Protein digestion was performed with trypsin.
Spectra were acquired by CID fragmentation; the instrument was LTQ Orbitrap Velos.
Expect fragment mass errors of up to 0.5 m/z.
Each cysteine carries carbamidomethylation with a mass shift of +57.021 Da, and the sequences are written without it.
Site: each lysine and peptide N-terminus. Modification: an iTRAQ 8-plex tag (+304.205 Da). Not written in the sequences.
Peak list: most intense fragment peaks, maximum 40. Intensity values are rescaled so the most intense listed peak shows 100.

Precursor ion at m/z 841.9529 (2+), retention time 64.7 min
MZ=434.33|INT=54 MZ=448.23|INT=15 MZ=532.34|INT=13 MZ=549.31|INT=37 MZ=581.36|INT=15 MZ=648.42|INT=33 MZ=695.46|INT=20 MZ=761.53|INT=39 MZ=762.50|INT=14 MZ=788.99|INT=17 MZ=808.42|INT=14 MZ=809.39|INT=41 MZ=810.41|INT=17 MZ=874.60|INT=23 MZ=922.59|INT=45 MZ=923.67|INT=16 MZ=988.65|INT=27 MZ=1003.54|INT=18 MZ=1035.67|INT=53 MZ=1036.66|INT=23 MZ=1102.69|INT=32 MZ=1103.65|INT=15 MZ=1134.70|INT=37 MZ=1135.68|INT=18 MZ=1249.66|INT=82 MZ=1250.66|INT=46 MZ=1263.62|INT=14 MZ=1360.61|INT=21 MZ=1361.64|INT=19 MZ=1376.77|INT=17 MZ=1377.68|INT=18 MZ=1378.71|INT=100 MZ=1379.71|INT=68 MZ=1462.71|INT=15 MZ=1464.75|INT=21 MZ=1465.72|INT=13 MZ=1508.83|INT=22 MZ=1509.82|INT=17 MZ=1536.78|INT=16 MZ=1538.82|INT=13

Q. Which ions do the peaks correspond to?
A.
ion	m/z
b1	434.33
y4	448.23
y5-NH3	532.34
y5	549.31
b2	581.36
y6	648.42
b3	695.46
y7	761.53
y7 13C	762.50
b4	809.39
b4 13C	810.41
y8	874.60
b5	922.59
b5 13C	923.67
y9	988.65
b6	1035.67
b6 13C	1036.66
y10	1102.69
y10 13C	1103.65
b7	1134.70
b7 13C	1135.68
y11	1249.66
y11 13C	1250.66
b10-NH3	1376.77
b10-NH3 13C	1377.68
b11	1508.83
b11 13C	1509.82

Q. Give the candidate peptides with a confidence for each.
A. EFNNLLVTGTDR, probability 99%

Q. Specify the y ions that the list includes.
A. y4, y5, y6, y7, y8, y9, y10 and y11.